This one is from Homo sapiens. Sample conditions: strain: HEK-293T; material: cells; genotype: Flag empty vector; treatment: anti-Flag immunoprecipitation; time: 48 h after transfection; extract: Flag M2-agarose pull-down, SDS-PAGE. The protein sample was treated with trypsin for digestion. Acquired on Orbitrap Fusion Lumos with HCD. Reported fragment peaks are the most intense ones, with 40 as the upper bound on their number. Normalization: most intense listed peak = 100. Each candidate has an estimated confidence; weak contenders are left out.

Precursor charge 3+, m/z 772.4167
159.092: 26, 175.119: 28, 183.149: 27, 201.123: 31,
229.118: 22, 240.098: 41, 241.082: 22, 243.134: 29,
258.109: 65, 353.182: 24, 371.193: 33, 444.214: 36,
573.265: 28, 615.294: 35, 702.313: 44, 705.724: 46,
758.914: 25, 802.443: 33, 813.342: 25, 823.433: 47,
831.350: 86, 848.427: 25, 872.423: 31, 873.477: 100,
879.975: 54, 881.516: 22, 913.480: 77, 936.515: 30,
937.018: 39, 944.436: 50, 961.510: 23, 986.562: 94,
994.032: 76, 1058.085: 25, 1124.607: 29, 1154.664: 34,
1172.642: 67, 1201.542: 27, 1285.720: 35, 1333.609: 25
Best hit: AEKDLLELSC(pam)NELRQELLK
Probability: 0.35
Measured neutral mass: 2314.228 Da
Fragment matches:
mz,ion
758.914,y(12)(2+)
823.433,y(13)(2+)
879.975,y(14)(2+)
936.515,y(15)(2+)
994.032,y(16)(2+)
1058.085,y(17)(2+)
705.724,y(17)(3+)
444.214,b(4)
937.018,y(15)(2+) isotope